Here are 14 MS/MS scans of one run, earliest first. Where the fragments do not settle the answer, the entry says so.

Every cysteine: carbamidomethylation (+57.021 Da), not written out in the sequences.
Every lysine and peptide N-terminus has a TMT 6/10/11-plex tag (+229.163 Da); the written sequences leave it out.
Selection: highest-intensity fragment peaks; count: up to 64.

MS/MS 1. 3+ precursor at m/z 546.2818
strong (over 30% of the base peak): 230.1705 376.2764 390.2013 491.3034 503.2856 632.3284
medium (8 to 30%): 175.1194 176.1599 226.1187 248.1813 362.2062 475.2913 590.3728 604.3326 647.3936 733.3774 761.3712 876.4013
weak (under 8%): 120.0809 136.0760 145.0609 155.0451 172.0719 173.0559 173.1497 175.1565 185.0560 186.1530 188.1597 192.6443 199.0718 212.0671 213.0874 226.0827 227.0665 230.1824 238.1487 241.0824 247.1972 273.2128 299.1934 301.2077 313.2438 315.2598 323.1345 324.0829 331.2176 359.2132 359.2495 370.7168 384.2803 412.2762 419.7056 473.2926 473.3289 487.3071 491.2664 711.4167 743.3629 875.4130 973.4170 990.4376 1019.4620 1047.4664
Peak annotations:
376.2764  y1
491.3034  y2
590.3728  y3
647.3936  y4
390.2013  b1
503.2856  b2
632.3284  b3
761.3712  b4
875.4130  b5
990.4376  b6
1047.4664  b7
359.2495  y1-NH3
473.2926  y2-H2O
743.3629  b4-H2O
973.4170  b6-NH3
362.2062  a1
475.2913  a2
604.3326  a3
733.3774  a4
1019.4620  a7
145.0609  int. N[Deamidated]G-CO
173.0559  int. N[Deamidated]G
230.1705  tag ion
Likeliest peptide: CLEENN[Deamidated]GVDK
Confidence: 0.90
Other candidates: CLEEN[Deamidated]NGVDK (prob. 0.10)
Theoretical neutral mass: 1635.8180 Da | Mass error: +3.4 ppm

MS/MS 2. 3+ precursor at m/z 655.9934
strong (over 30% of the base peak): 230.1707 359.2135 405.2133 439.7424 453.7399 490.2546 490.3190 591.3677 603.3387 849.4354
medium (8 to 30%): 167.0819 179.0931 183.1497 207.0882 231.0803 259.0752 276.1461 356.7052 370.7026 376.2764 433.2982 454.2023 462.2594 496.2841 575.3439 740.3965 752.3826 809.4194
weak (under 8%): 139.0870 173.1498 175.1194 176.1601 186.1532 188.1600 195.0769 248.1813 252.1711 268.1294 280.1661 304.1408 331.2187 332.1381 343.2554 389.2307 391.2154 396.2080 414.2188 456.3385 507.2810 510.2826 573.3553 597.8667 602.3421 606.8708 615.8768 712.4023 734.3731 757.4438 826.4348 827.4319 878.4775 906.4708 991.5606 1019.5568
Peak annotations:
376.2764  y1
433.2982  y2
490.3190  y3
591.3677  y4
359.2135  b1
490.2546  b2
603.3387  b3
740.3965  b4
370.7026  b4++
454.2023  b5++
573.3553  y4-H2O
734.3731  y5-NH3
809.4194  b5-H3PO4
405.2133  b5-H3PO4++
906.4708  b6-H3PO4
453.7399  b6-H3PO4++
1019.5568  b7-H3PO4
510.2826  b7-H3PO4++
331.2187  a1
462.2594  a2
575.3439  a3
712.4023  a4
230.1707  tag ion
Likeliest peptide: EMLHS[Phospho]PLPCTGGK at M+1
Confidence: 0.90
Theoretical neutral mass: 1963.9667 Da

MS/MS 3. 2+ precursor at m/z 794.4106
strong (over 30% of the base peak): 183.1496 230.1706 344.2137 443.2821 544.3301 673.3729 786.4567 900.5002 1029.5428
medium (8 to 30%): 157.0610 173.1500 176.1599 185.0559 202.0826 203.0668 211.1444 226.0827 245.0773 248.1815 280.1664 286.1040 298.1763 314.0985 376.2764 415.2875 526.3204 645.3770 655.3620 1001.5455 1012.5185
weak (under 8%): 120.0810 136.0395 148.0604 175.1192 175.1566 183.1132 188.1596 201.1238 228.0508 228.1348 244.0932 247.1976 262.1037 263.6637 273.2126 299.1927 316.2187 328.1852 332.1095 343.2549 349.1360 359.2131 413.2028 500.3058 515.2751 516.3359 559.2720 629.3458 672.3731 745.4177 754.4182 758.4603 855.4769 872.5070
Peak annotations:
148.0604  y1
262.1037  y2
349.1360  y3
559.2720  y5
344.2137  b1
443.2821  b2
544.3301  b3
673.3729  b4
786.4567  b5
900.5002  b6
1029.5428  b7
244.0932  y2-H2O
245.0773  y2-NH3
332.1095  y3-NH3
526.3204  b3-H2O
655.3620  b4-H2O
1012.5185  b7-NH3
316.2187  a1
415.2875  a2
516.3359  a3
645.3770  a4
758.4603  a5
872.5070  a6
1001.5455  a7
183.1132  int. VT-H2O
183.1496  int. PL-CO
201.1238  int. VT
202.0826  int. SN
211.1444  int. PL
228.1348  int. LN
280.1664  int. PLS-H2O
298.1763  int. PLS
230.1706  tag ion
Likeliest peptide: NVTELNEPLSNE
Confidence: 0.99
Theoretical neutral mass: 1586.7991 Da | Mass error: +4.8 ppm | Peptide ends: one end was not made by the enzyme

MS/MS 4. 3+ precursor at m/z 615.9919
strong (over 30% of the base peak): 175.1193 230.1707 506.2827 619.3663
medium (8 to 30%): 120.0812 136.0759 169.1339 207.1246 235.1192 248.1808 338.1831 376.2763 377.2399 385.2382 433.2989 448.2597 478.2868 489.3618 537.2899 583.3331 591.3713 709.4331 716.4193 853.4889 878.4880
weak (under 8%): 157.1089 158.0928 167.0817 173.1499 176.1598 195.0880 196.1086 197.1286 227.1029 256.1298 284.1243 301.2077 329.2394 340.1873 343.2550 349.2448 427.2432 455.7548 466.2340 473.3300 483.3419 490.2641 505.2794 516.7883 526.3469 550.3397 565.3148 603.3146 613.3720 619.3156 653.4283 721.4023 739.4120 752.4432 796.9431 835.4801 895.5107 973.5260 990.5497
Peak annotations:
175.1193  y1
385.2382  y6++
377.2399  b1
506.2827  b2
619.3663  b3
716.4193  b4
427.2432  b5++
455.7548  b6++
157.1089  y1-H2O
158.0928  y1-NH3
526.3469  y4-NH3
752.4432  y6-NH3
895.5107  y8-H3PO4
448.2597  y8-H3PO4++
516.7883  y9-H3PO4++
565.3148  y10-H3PO4++
490.2641  b7-H3PO4++
603.3146  b9-H3PO4++
349.2448  a1
478.2868  a2
591.3713  a3
583.3331  prec-H3PO4+++
195.0880  int. HG
207.1246  int. PH-CO
227.1029  int. PQ[Deamidated]
235.1192  int. PH
340.1873  int. ELP
120.0812  immonium F
230.1707  tag ion
Likeliest peptide: FELPHGS[Phospho]PQ[Deamidated]LVRR
Confidence: 0.90
Theoretical neutral mass: 1844.9501 Da | Mass error: +2.0 ppm

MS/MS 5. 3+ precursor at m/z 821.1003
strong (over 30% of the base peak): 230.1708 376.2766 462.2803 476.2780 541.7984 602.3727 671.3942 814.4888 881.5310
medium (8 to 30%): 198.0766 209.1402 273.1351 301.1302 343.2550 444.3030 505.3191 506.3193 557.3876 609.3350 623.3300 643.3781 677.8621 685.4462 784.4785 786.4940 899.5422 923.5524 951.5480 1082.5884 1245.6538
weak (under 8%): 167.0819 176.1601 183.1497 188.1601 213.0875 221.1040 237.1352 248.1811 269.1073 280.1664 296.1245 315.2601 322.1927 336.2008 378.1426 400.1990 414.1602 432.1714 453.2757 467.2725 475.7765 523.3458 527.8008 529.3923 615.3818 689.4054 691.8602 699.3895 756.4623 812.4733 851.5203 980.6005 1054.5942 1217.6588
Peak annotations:
376.2766  y1
505.3191  y2
602.3727  y3
343.2550  b1
444.3030  b2
557.3876  b3
685.4462  b4
814.4888  b5
951.5480  b6
476.2780  b6++
1082.5884  b7
541.7984  b7++
1245.6538  b8
623.3300  b8++
691.8602  b9++
671.3942  y4-H3PO4
336.2008  y4-H3PO4++
784.4785  y5-H3PO4
881.5310  y6-H3PO4
980.6005  y7-H3PO4
467.2725  b6-H2O++
315.2601  a1
529.3923  a3
786.4940  a5
923.5524  a6
1054.5942  a7
1217.6588  a8
209.1402  int. HV-CO
237.1352  int. HV
269.1073  int. HM
273.1351  int. YH-CO
301.1302  int. YH
378.1426  int. PLS[Phospho]
400.1990  int. YHV
432.1714  int. HMY
230.1708  tag ion
506.3193  y2 iso1
Likeliest peptide: LTIQEHMYHVPLS[Phospho]PEK at M+1
Confidence: 0.99
Theoretical neutral mass: 2459.2690 Da

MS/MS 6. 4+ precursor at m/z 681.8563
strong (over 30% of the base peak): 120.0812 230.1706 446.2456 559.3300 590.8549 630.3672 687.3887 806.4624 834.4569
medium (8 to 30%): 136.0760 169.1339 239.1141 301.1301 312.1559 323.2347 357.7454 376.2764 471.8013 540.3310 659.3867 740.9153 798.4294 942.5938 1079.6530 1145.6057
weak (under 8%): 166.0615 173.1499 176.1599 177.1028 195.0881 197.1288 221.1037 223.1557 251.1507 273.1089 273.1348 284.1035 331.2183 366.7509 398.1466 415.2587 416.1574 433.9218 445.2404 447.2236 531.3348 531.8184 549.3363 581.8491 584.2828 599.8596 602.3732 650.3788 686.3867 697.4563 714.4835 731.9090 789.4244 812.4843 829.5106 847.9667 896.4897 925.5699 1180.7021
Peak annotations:
376.2764  y1
323.2347  y3++
331.2183  b1
446.2456  b2
559.3300  b3
630.3672  b4
687.3887  b5
834.4569  b6
1145.6057  b9
714.4835  y4-H3PO4
357.7454  y4-H3PO4++
829.5106  y5-H3PO4
415.2587  y5-H3PO4++
942.5938  y6-H3PO4
471.8013  y6-H3PO4++
1079.6530  y7-H3PO4
540.3310  y7-H3PO4++
1180.7021  y8-H3PO4
590.8549  y8-H3PO4++
659.3867  y9-H3PO4++
740.9153  y10-H3PO4++
798.4294  y11-H3PO4++
847.9667  y12-H3PO4++
896.4897  y13-H3PO4++
531.3348  a3
602.3732  a4
806.4624  a6
169.1339  int. PV-CO
197.1288  int. PV
221.1037  int. HT-H2O
223.1557  int. HL-CO
239.1141  int. HT
251.1507  int. HL
273.1348  int. YH-CO
301.1301  int. YH
312.1559  int. PVD
416.1574  int. DYH
120.0812  immonium F
136.0760  immonium Y
230.1706  tag ion
Likeliest peptide: TDLAGFPVDYHTHLDS[Phospho]LRK at M+1
Confidence: 0.99
Theoretical neutral mass: 2722.3886 Da

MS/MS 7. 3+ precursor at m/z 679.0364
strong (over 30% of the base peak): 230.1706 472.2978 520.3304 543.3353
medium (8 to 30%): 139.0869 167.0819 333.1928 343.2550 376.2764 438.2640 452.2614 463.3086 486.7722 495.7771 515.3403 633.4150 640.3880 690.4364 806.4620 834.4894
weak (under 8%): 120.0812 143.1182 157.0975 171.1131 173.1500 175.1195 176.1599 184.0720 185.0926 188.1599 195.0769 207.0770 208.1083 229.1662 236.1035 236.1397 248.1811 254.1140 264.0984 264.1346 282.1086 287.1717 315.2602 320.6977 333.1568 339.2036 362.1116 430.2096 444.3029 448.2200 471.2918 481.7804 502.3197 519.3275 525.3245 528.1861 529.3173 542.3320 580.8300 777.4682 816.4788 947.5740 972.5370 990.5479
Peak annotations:
376.2764  y1
463.3086  y2
520.3304  y3
633.4150  y4
690.4364  y5
777.4682  y6
834.4894  y7
947.5740  y8
343.2550  b1
472.2978  b2
543.3353  b3
640.3880  b4
502.3197  y3-H2O
816.4788  y7-H2O
525.3245  b3-H2O
806.4620  b6-H3PO4
990.5479  b8-H3PO4
315.2602  a1
444.3029  a2
515.3403  a3
143.1182  int. LG-CO
157.0975  int. PS-CO
167.0819  int. PS-H2O
171.1131  int. LG
185.0926  int. PS
362.1116  int. PPS[Phospho]
230.1706  tag ion
Likeliest peptide: LEAPPS[Phospho]PSLGSGLGSK
Confidence: 0.98
Theoretical neutral mass: 2034.0804 Da | Mass error: +3.4 ppm

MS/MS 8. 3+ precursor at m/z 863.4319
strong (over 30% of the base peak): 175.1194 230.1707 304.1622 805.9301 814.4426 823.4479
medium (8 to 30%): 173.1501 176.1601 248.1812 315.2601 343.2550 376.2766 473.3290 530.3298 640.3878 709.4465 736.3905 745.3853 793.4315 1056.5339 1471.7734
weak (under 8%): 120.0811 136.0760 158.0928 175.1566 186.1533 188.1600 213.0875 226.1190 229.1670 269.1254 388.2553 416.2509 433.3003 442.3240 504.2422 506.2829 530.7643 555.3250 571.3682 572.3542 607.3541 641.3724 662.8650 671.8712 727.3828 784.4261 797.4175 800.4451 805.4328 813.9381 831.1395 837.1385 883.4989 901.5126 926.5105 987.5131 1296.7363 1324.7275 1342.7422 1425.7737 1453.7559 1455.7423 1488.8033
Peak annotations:
175.1194  y1
158.0928  y1-NH3
987.5131  y19-H2O++
120.0811  immonium F
230.1707  tag ion
Likeliest peptide: S[Phospho]LSAFCGTGRWDVGGVALRGGR
Confidence: 0.25
Other candidates: LERMAQALALQAGS[Phospho]PEDGAPPR at M+1 (prob. 0.10); LERMAQALALQ[Deamidated]AGS[Phospho]PEDGAPPR (prob. 0.05)

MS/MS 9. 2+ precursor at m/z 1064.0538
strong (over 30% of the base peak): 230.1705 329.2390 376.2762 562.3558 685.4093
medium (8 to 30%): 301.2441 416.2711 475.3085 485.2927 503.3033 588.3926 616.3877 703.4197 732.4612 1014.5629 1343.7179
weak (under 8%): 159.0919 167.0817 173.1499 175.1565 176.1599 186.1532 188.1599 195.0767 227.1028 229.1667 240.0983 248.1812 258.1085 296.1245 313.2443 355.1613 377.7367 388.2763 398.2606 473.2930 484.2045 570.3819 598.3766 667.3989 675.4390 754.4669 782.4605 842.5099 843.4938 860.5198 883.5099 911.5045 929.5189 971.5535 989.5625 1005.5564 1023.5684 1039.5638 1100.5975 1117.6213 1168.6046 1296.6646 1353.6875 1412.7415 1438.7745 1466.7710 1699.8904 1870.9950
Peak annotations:
376.2762  y1
562.3558  y2
675.4390  y3
732.4612  y4
860.5198  y5
989.5625  y6
1117.6213  y7
1343.7179  y9
329.2390  b1
416.2711  b2
503.3033  b3
616.3877  b4
843.4938  y5-NH3
971.5535  y6-H2O
1100.5975  y7-NH3
1412.7415  y10-H3PO4
1699.8904  y13-H3PO4
398.2606  b2-H2O
485.2927  b3-H2O
598.3766  b4-H2O
685.4093  b5-H3PO4
782.4605  b6-H3PO4
911.5045  b7-H3PO4
1039.5638  b8-H3PO4
1168.6046  b9-H3PO4
1296.6646  b10-H3PO4
1353.6875  b11-H3PO4
1466.7710  b12-H3PO4
301.2441  a1
388.2763  a2
475.3085  a3
588.3926  a4
1014.5629  prec-H3PO4++
227.1028  int. PE
240.0983  int. EQ-H2O
258.1085  int. EQ
355.1613  int. PEQ
484.2045  int. PEQE
159.0919  immonium W
230.1705  tag ion
Likeliest peptide: VSSLS[Phospho]PEQEQGLWK at M+1
Confidence: 0.99
Theoretical neutral mass: 2125.0862 Da

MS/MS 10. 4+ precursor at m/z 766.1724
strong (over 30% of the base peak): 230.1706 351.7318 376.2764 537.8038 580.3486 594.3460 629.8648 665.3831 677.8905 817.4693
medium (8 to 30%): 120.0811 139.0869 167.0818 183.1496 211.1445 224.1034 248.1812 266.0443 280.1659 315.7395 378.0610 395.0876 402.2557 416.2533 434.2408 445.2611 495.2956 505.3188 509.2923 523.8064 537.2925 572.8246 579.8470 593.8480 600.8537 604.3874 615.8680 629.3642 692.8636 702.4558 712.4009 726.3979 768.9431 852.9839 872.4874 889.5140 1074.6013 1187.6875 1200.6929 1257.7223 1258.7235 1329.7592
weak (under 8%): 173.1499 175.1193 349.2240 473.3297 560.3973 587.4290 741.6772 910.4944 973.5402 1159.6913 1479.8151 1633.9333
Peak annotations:
376.2764  y1
505.3188  y2
889.5140  y5
445.2611  y5++
1200.6929  y8
600.8537  y8++
1257.7223  y9
629.3642  y9++
677.8905  y10++
587.4290  b1
702.4558  b2
351.7318  b2++
416.2533  b3++
509.2923  b4++
1074.6013  b5
537.8038  b5++
1187.6875  b6
594.3460  b6++
1258.7235  b7
629.8648  b7++
1329.7592  b8
665.3831  b8++
872.4874  y5-NH3
973.5402  y6-NH3
712.4009  y11-H3PO4++
768.9431  y12-H3PO4++
1633.9333  y13-H3PO4
817.4693  y13-H3PO4++
852.9839  y14-H3PO4++
1159.6913  a6
183.1496  int. PI-CO
211.1445  int. PI
230.1706  tag ion
Likeliest peptide: KDEWGLAAPIS[Phospho]PGPLTPMREK at M+1
Confidence: 0.99
Theoretical neutral mass: 3059.6488 Da

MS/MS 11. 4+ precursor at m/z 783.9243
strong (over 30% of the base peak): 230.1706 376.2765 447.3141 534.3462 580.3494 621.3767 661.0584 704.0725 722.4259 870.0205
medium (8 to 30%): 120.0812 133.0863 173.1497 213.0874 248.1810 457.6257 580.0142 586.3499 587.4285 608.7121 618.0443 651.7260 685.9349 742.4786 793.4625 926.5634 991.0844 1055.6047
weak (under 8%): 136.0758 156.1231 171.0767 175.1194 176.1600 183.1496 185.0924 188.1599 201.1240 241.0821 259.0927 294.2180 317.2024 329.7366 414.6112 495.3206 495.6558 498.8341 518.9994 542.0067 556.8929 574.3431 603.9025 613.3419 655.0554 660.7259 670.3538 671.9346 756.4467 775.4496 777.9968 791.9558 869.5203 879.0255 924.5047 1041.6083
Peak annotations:
376.2765  y1
447.3141  y2
534.3462  y3
621.3767  y4
722.4259  y5
793.4625  y6
924.5047  y7
587.4285  b1
294.2180  b1++
329.7366  b2++
556.8929  b4++
414.6112  b5+++
685.9349  b6++
457.6257  b6+++
742.4786  b7++
495.3206  b7+++
777.9968  b8++
518.9994  b8+++
775.4496  y6-H2O
870.0205  b10-H3PO4++
926.5634  b11-H3PO4++
991.0844  b12-H3PO4++
1055.6047  b13-H3PO4++
241.0821  int. EE-H2O
259.0927  int. EE
230.1706  tag ion
495.6558  b7+++ iso1
Likeliest peptide: KAPKEELAS[Phospho]DLEEMATSSAK at M+1
Confidence: 0.99
Theoretical neutral mass: 3130.6644 Da

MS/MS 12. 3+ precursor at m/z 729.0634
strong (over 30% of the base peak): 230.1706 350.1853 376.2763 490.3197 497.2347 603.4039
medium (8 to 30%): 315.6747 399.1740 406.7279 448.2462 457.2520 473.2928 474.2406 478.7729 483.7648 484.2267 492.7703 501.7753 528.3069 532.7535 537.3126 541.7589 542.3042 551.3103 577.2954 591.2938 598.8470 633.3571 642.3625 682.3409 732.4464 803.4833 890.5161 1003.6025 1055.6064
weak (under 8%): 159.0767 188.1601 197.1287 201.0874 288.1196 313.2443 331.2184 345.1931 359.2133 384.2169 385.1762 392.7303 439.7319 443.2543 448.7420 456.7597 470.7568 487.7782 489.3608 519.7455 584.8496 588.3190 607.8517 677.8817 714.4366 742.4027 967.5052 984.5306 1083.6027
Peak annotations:
376.2763  y1
490.3197  y2
603.4039  y3
732.4464  y4
803.4833  y5
890.5161  y6
1003.6025  y7
359.2133  b1
474.2406  b2
315.6747  b3++
399.1740  b4++
541.7589  b7++
591.2938  b8++
473.2928  y2-NH3
714.4366  y4-H2O
350.1853  b4-H3PO4++
406.7279  b5-H3PO4++
457.2520  b6-H3PO4++
497.2347  b6-H2O++
984.5306  b7-H3PO4
492.7703  b7-H3PO4++
532.7535  b7-H2O++
1083.6027  b8-H3PO4
542.3042  b8-H3PO4++
598.8470  b9-H3PO4++
642.3625  b10-H3PO4++
682.3409  b10-H2O++
677.8817  b11-H3PO4++
742.4027  b12-H3PO4++
331.2184  a1
159.0767  int. SA
201.0874  int. AE
288.1196  int. SAE
230.1706  tag ion
Likeliest peptide: EDRS[Phospho]LTAVLSAELNK at M+1
Confidence: 0.99
Theoretical neutral mass: 2183.1605 Da

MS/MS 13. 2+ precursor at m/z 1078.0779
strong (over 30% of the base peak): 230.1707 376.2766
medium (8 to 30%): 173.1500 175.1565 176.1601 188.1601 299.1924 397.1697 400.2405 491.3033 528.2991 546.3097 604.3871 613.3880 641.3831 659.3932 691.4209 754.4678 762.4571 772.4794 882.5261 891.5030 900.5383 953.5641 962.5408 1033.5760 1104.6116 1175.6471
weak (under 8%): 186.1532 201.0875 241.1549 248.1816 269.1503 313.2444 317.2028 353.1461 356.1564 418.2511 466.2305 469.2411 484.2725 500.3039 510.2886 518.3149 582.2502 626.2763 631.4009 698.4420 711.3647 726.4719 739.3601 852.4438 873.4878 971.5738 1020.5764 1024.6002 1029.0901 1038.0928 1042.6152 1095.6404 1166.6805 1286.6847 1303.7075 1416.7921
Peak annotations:
376.2766  y1
491.3033  y2
604.3871  y3
317.2028  b1
418.2511  b2
546.3097  b3
659.3932  b4
772.4794  b5
900.5383  b6
971.5738  b7
1042.6152  b8
873.4878  y6-H3PO4
400.2405  b2-H2O
528.2991  b3-H2O
641.3831  b4-H2O
754.4678  b5-H2O
882.5261  b6-H2O
953.5641  b7-H2O
1024.6002  b8-H2O
1095.6404  b9-H2O
1166.6805  b10-H2O
518.3149  a3
631.4009  a4
1029.0901  prec-H3PO4++
201.0875  int. AE
230.1707  tag ion
Likeliest peptide: STQLLQAAAAEAS[Phospho]LN[Deamidated]K
Confidence: 0.90
Theoretical neutral mass: 2154.1339 Da | Mass error: +3.4 ppm

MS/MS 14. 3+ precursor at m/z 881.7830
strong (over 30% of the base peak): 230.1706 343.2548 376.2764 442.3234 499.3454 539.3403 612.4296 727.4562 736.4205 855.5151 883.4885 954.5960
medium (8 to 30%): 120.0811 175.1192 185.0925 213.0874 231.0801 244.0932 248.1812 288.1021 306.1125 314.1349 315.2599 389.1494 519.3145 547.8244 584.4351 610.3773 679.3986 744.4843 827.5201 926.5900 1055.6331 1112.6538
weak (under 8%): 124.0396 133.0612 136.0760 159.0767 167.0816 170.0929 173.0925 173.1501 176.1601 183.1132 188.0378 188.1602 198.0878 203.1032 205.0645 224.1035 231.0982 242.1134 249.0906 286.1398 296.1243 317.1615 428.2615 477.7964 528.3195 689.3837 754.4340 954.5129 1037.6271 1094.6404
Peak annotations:
376.2764  y1
539.3403  y2
610.3773  y3
343.2548  b1
442.3234  b2
499.3454  b3
612.4296  b4
727.4562  b5
855.5151  b6
1055.6331  b8
1112.6538  b9
679.3986  y4-H3PO4
736.4205  y5-H3PO4
883.4885  y6-H3PO4
1037.6271  b8-H2O
1094.6404  b9-H2O
315.2599  a1
584.4351  a4
827.5201  a6
159.0767  int. TG
173.0925  int. TA
203.1032  int. TE-CO
205.0645  int. GM[Oxidation]
213.0874  int. TE-H2O
231.0801  int. M[Oxidation]T-H2O
231.0982  int. TE
244.0932  int. DQ
249.0906  int. M[Oxidation]T
286.1398  int. GLD
288.1021  int. TGM[Oxidation]-H2O
306.1125  int. TGM[Oxidation]
120.0811  immonium F
136.0760  immonium Y
230.1706  tag ion
Likeliest peptide: IVGLDQVTGM[Oxidation]TETAFGS[Phospho]AYK at M+1
Confidence: 0.99
Theoretical neutral mass: 2641.3116 Da

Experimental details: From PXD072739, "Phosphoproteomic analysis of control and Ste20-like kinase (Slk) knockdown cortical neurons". The sample originates from Mus musculus. Recorded for this sample: material: cultured cortical neurons; time: 14-15 days in vitro; medium: Basal Medium Eagle with B-27, FBS, glucose, L-glutamine; extract: phosphopeptide enrichment; mixed conditions: control vector (channels 126-128C) and Slk knockdown shRNA (channels 129N-131). Protease for the digest: trypsin. The instrument in this experiment was Q Exactive; ions were fragmented by HCD.